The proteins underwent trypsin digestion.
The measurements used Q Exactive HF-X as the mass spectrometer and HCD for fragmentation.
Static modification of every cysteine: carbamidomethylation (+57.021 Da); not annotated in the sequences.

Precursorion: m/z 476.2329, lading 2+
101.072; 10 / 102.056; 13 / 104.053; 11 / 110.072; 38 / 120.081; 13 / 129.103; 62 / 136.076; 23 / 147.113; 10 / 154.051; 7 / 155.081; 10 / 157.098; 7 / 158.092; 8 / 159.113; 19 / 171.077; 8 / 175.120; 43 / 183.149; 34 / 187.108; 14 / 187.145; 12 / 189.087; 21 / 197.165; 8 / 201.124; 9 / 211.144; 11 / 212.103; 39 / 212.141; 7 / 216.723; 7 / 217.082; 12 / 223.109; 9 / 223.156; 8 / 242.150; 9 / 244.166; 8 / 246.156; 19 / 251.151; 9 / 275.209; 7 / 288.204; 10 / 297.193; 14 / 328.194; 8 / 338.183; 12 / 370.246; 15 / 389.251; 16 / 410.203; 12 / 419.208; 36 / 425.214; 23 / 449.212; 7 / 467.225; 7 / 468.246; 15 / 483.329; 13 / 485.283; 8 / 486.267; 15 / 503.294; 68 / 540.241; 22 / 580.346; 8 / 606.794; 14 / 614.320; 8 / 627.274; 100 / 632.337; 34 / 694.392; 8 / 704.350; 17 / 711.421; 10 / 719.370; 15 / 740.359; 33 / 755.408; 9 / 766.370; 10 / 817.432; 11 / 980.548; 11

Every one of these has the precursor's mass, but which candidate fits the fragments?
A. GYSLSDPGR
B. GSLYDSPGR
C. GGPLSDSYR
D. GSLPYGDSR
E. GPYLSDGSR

C fits best. b and y ions matched: 1 for A, 1 for B, 8 for C, 1 for D and 2 for E.

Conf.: high
Matched peaks: 136.076 -> imm(Y); 158.092 -> y(1)-NH3; 175.120 -> y(1); 212.103 -> b(3); 338.183 -> y(2); 410.203 -> y(7)-H2O++; 419.208 -> y(7)++; 425.214 -> y(3); 467.225 -> precursor-H2O++; 540.241 -> y(4); 627.274 -> y(5); 740.359 -> y(6)